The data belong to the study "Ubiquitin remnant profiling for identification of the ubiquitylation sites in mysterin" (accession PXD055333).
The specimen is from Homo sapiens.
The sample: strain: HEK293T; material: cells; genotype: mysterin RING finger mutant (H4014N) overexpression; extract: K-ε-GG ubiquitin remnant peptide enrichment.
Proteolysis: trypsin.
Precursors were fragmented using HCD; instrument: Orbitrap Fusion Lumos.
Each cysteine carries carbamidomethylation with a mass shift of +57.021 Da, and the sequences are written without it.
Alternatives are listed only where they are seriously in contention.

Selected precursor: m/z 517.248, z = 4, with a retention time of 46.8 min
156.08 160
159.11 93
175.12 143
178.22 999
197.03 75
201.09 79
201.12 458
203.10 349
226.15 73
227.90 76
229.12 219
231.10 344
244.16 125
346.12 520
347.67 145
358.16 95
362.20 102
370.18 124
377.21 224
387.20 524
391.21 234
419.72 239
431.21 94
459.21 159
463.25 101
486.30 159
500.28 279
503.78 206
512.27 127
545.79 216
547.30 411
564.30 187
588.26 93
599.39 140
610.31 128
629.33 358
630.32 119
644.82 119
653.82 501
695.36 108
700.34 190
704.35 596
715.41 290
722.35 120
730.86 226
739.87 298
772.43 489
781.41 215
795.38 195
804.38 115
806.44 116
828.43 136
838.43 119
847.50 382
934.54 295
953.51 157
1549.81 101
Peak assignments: y3 at 362.20; y4 at 463.25; y5 at 564.30; y6 at 806.44; y7 at 953.51; y8^2 at 545.79; y9^2 at 610.31; y10^2 at 653.82; y11^2 at 704.35; y12^2 at 739.87; y13^2 at 804.38; b2 at 231.10; b3 at 346.12; b4 at 459.21; b5 at 588.26; y10-H2O^2 at 644.82; y12-H2O^2 at 730.86; y13-H2O^2 at 795.38; a2 at 203.10; a4 at 431.21; int EDL at 358.16
Rank 1: TEDLEATSEHFK[+114.0429]TTSQK
Est. probability: 99%
Monoisotopic mass: 2064.9600 Da
Explained intensity: 36%
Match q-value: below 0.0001
Taxon: Homo sapiens
Observed mass: 2064.963 Da